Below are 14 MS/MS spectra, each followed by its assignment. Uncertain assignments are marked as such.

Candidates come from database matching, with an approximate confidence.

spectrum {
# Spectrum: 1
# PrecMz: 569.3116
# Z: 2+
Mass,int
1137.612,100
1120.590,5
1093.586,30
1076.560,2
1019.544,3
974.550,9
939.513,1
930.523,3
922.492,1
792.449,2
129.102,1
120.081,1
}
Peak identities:
- F immonium, 120.08
- b7-NH3, 792.45
- y7-NH3, 922.49
- y7, 939.51
- y8-NH3, 1019.54
- precursor, 1137.61
Call: TPIRNRAFY (prob. 0.60)

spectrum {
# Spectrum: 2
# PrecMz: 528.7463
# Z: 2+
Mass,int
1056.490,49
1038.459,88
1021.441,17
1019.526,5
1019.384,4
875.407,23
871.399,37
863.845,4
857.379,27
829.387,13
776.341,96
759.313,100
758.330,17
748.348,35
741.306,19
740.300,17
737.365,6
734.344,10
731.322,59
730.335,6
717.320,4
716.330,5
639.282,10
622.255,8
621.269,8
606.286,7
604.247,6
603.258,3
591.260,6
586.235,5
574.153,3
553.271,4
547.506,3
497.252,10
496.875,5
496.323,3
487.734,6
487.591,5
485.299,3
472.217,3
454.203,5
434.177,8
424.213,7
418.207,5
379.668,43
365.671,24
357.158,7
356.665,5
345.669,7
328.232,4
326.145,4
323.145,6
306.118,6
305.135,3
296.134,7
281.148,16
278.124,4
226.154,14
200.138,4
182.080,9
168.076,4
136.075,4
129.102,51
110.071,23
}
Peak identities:
- H immonium, 110.07
- Y immonium, 136.08
- b2-H2O, 168.08
- y1, 182.08
- y2, 281.15
- b3-H2O, 305.14
- b3-NH3, 306.12
- b3, 323.15
- int(TSH), 326.15
- b7-H2O++, 379.67
- y3, 418.21
- b4-NH3, 434.18
- int(HQTS), 454.20
- y5, 606.29
- b6-H2O, 621.27
- b6-NH3, 622.26
- b6, 639.28
- y6-H2O, 716.33
- y6-NH3, 717.32
- y6, 734.34
- a7, 748.35
- b7-H2O, 758.33
- b7-NH3, 759.31
- b7, 776.34
- y7, 871.40
- b8, 875.41
Call: QGHQTSHVY (prob. 0.99)
Monoisotopic mass: 1055.4785 Da
Backbone bonds with an ion: 6 of 8
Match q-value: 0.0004
Protein match: TGF-beta-activated kinase 1 and MAP3K7-binding protein 2 (TAB2, Q9NYJ8)

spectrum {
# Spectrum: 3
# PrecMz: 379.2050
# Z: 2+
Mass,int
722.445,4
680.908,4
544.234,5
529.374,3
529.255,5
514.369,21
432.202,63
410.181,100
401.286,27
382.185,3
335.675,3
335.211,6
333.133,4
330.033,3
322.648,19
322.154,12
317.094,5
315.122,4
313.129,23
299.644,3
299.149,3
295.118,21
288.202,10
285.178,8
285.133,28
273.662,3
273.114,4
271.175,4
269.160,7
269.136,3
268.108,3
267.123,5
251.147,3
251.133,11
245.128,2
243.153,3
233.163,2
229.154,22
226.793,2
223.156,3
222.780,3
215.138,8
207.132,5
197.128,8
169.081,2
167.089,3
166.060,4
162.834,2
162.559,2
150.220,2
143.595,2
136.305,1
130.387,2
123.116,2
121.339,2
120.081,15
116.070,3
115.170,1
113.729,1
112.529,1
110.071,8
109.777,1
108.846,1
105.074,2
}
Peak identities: nothing assigned
Call: unknown

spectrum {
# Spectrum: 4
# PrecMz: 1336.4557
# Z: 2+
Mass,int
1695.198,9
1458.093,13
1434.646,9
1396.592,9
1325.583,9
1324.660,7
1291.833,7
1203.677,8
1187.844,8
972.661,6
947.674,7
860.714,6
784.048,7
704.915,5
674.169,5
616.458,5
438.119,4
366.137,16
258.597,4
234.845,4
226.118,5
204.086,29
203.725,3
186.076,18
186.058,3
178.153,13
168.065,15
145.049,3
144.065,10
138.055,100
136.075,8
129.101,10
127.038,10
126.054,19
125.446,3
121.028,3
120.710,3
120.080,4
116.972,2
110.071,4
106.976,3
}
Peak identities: nothing assigned
Call: unassigned

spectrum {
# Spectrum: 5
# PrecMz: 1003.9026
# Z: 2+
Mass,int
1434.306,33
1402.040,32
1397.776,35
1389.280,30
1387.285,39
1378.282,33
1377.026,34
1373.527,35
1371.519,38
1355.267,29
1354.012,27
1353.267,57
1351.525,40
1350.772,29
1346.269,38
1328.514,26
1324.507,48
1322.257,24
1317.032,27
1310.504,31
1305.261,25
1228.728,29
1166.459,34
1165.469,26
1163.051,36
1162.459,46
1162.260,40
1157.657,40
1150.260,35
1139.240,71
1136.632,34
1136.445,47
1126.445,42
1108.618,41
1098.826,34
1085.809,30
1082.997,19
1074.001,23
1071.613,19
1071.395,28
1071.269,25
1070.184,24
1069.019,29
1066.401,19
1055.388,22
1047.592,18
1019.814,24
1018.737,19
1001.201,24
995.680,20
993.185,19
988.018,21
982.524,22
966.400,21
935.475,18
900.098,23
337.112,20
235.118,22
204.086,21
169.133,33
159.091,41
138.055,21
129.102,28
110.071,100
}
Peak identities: nothing assigned
Call: unidentified

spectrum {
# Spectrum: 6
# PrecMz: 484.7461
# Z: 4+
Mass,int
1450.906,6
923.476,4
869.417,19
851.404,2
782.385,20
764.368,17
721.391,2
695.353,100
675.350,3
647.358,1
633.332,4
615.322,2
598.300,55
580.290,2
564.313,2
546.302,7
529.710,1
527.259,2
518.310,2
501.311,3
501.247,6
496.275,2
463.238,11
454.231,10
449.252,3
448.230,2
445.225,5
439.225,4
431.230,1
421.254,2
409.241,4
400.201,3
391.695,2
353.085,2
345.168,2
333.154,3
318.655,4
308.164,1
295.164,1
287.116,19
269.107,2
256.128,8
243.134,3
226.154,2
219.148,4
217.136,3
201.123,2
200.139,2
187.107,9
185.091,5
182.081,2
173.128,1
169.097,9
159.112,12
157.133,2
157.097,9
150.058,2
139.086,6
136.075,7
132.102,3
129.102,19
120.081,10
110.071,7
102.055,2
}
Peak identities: nothing assigned
Call: unknown

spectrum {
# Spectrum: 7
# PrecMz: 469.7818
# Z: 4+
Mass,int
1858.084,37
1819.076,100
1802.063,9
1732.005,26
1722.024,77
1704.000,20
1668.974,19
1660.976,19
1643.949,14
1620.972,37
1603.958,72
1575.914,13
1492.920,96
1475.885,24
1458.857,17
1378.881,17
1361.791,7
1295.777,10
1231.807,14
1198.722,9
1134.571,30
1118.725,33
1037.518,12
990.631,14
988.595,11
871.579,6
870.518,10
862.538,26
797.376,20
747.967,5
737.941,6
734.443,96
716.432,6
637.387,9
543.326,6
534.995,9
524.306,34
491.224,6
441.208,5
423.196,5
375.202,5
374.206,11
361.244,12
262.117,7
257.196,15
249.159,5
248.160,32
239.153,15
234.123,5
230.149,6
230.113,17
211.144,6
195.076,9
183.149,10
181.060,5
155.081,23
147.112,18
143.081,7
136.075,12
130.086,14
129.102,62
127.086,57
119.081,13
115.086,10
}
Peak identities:
- a2, 127.09
- y1-H2O, 129.10
- y1-NH3, 130.09
- y1, 147.11
- b2, 155.08
- y8, 716.43
- y16-NH3, 1603.96
- y16, 1620.97
- y17-H2O, 1704.00
- y17, 1722.02
- y18-NH3, 1802.06
- y18, 1819.08
Call: GPTLPKTHVKTASLGLAGK (prob. 0.90)
Monoisotopic mass: 1875.0942 Da
Backbone bonds with an ion: 5 of 18
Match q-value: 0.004
Protein match: Netrin receptor DCC (DCC, P43146)

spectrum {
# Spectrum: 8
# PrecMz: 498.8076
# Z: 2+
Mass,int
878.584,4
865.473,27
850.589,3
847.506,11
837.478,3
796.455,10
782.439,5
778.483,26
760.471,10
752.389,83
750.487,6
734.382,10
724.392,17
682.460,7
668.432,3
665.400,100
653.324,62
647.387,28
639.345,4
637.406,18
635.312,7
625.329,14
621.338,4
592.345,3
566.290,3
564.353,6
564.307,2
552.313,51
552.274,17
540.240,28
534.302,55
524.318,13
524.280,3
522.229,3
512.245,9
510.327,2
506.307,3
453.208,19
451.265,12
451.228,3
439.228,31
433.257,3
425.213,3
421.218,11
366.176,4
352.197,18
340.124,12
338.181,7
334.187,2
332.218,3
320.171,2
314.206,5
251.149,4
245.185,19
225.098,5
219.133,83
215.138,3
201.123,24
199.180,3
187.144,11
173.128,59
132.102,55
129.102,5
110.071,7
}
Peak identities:
- H immonium, 110.07
- y1, 132.10
- a2, 187.14
- y2-H2O, 201.12
- b2, 215.14
- y2, 219.13
- int(HS), 225.10
- int(LH), 251.15
- y3-H2O, 314.21
- int(LHS-H2O), 320.17
- y3, 332.22
- b3-H2O, 334.19
- int(LHS), 338.18
- b3, 352.20
- b4-H2O, 421.22
- b8++, 433.26
- b4, 439.23
- int(LHSI), 451.27
- a5, 524.32
- b5-H2O, 534.30
- b5, 552.31
- a6, 637.41
- b6-H2O, 647.39
- b6, 665.40
- a7, 750.49
- b7-H2O, 760.47
- b7, 778.48
- b8-H2O, 847.51
Call: TLHSIIISL (prob. 0.90)
Monoisotopic mass: 995.6015 Da
Backbone bonds with an ion: 7 of 8

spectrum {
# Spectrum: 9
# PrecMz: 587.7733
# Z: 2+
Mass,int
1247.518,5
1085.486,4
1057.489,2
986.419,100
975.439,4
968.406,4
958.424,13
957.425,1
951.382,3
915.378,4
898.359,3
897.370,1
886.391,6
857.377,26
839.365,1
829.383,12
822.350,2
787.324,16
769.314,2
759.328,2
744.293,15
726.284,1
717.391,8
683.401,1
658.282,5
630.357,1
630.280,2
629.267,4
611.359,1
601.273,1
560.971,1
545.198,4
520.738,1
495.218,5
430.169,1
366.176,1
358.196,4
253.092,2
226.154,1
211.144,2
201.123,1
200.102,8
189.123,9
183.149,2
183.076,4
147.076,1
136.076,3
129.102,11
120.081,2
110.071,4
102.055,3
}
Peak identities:
- E immonium, 102.06
- H immonium, 110.07
- Y immonium, 136.08
- b2-NH3, 183.08
- y2, 189.12
- b2, 200.10
- int(HD), 253.09
- int(HDL), 366.18
- int(YEH), 430.17
- int(EHDL), 495.22
- int(YEHD), 545.20
- a5, 601.27
- b5, 629.27
- b6-H2O, 726.28
- b6, 744.29
- a7, 829.38
- b7-H2O, 839.37
- b7, 857.38
- y8-H2O, 957.43
- a8, 958.42
- b8-H2O, 968.41
- y8, 975.44
- b8, 986.42
- a9, 1057.49
- b9, 1085.49
Call: AQYEHDLEVA (prob. 0.98)
Monoisotopic mass: 1173.5302 Da
Backbone bonds with an ion: 6 of 9
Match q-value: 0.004
Protein match: GTP-binding nuclear protein Ran (RAN, P62826)

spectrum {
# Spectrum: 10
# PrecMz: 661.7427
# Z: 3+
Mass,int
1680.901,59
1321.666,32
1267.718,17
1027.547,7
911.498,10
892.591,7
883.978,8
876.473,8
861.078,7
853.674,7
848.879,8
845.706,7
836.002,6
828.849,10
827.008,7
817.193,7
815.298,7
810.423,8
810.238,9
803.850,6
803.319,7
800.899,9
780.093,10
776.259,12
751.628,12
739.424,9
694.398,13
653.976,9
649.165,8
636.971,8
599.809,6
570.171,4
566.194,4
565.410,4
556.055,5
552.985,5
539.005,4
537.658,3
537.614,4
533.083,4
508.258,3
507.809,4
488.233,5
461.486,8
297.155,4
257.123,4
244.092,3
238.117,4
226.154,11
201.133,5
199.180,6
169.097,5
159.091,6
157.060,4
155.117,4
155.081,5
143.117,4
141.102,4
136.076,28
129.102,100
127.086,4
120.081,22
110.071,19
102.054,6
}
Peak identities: nothing assigned
Call: no confident match

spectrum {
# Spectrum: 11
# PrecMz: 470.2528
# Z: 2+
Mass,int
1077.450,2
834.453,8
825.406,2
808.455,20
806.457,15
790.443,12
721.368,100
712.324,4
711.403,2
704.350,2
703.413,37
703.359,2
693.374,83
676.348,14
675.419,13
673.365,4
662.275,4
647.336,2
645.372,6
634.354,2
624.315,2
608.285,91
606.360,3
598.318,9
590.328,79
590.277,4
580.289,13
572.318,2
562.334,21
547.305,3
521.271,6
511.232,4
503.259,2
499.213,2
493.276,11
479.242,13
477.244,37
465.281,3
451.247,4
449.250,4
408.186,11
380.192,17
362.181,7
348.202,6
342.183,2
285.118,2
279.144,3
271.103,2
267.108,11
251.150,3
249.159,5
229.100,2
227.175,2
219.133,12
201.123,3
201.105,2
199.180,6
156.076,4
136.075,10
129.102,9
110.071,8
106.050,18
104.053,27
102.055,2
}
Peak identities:
- E immonium, 102.06
- M immonium, 104.05
- y1, 106.05
- H immonium, 110.07
- int(LL-CO), 199.18
- a2, 201.11
- y2-H2O, 201.12
- y2, 219.13
- int(LL), 227.18
- b2, 229.10
- int(IH), 251.15
- int(HE), 267.11
- b3, 342.18
- int(PIH), 348.20
- int(IHE-H2O), 362.18
- int(IHE), 380.19
- a4, 451.25
- int(PIHE), 477.24
- b4, 479.24
- int(IHEL), 493.28
- a5, 580.29
- b5-H2O, 590.28
- int(PIHEL), 590.33
- y5, 598.32
- b5, 608.29
- a6, 693.37
- b6-H2O, 703.36
- int(PIHELL), 703.41
- y6, 711.40
- b6, 721.37
- y7-H2O, 790.44
- a7, 806.46
- y7, 808.46
- b7, 834.45
Call: MPIHELLS (prob. 0.99)
Monoisotopic mass: 938.4895 Da
Backbone bonds with an ion: 7 of 7
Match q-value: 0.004
Protein match: Mesoderm induction early response protein 1 (MIER1, Q8N108)

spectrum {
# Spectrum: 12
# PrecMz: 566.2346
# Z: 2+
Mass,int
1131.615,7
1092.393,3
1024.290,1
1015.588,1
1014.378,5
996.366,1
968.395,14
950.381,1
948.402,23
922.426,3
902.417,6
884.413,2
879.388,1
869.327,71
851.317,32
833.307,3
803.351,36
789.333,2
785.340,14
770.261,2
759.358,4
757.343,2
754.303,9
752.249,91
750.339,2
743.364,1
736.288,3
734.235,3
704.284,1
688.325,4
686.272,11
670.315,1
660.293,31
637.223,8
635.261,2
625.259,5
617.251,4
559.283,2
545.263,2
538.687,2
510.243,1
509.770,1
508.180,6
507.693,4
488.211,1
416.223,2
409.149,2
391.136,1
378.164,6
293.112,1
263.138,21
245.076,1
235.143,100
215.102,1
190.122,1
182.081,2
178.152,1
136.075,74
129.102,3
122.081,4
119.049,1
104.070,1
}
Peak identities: nothing assigned
Call: unknown

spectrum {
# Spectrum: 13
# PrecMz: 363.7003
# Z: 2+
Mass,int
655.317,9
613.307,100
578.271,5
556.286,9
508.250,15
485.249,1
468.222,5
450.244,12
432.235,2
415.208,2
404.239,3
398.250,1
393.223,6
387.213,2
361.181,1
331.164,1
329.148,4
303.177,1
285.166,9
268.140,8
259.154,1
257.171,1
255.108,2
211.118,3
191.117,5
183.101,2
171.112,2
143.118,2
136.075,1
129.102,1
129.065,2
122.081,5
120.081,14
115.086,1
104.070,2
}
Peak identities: nothing assigned
Call: none found

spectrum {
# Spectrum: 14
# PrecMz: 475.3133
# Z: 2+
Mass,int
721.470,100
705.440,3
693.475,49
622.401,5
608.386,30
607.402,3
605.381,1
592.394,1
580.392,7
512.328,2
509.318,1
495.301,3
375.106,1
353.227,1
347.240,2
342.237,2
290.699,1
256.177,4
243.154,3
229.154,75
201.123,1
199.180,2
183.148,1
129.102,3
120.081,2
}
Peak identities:
- y2, 229.15
- y3, 342.24
- b4, 495.30
- a5, 580.39
- b5, 608.39
- a6, 693.48
- b6, 721.47
Call: QRLPLLPL (prob. 0.25); or PARVALLPL (prob. 0.25); or GRPIAILPI (prob. 0.10); or AGPRLLLIP (prob. 0.10)

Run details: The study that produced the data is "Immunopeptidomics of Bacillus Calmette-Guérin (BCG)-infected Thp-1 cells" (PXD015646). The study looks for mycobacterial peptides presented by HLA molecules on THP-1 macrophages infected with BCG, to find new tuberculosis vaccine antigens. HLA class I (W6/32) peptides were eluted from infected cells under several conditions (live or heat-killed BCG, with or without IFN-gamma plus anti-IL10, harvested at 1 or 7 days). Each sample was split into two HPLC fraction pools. Measurement was carried out with no protease digestion. Instrument for these spectra: Orbitrap Fusion Lumos.